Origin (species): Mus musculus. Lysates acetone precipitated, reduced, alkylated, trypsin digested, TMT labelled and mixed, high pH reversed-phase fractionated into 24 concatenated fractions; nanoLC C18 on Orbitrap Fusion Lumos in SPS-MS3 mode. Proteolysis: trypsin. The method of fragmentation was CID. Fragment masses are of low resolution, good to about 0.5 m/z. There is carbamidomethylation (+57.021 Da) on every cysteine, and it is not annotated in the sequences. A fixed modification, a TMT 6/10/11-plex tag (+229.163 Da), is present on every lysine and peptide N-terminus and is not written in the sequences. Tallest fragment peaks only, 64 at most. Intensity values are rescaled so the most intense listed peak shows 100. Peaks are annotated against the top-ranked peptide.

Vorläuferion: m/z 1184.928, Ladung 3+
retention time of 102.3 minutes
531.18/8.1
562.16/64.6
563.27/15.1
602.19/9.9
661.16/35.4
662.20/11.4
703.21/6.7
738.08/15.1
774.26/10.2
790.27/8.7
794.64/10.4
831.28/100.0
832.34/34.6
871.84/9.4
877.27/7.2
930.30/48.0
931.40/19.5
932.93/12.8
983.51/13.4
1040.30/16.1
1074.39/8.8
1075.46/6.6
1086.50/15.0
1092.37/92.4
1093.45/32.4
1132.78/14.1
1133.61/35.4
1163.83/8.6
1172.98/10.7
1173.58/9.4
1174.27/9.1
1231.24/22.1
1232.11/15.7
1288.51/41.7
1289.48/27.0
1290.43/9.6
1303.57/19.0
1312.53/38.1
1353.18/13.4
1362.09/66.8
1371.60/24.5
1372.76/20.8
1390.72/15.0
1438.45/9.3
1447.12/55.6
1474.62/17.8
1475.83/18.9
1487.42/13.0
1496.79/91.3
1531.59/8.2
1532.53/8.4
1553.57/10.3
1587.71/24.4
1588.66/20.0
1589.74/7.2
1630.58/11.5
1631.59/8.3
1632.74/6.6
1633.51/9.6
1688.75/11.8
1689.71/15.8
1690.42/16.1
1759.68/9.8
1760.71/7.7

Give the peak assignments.
y4 at 562.16; y5 at 661.16; y6 at 774.26; y7 at 831.28; y8 at 930.30; y10 at 1086.50; y11 at 1173.58; y13 at 1371.60; y14 at 1531.59; y17++ at 932.93; y18++ at 983.51; y19++ at 1040.30; y20++ at 1132.78; y22++ at 1231.24; b3 at 531.18; b4 at 602.19; b5 at 703.21; b6 at 790.27; b7 at 877.27; b9 at 1092.37; b11 at 1288.51; b12 at 1474.62; b13 at 1587.71; b14 at 1688.75; b15 at 1759.68; b23++ at 1312.53; b24++ at 1362.09; b26++ at 1447.12; b28++ at 1553.57; b29++ at 1633.51; b30++ at 1689.71; b9-H2O at 1074.39; y4 M+1 at 563.27; y5 M+1 at 662.20; y7 M+1 at 832.34; y8 M+1 at 931.40; b9 M+1 at 1093.45; b11 M+1 at 1289.48; y13 M+1 at 1372.76; y14 M+1 at 1532.53; b13 M+1 at 1588.66; b15 M+1 at 1760.71

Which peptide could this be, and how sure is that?
1. STLATSSSQPVWLTAM[Oxidation]DCPTSGVVGLVNCLR | 0.99

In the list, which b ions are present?
b3, b4, b5, b6, b7, b9, b11, b12, b13, b14, b15, b23, b24, b26, b28, b29 and b30.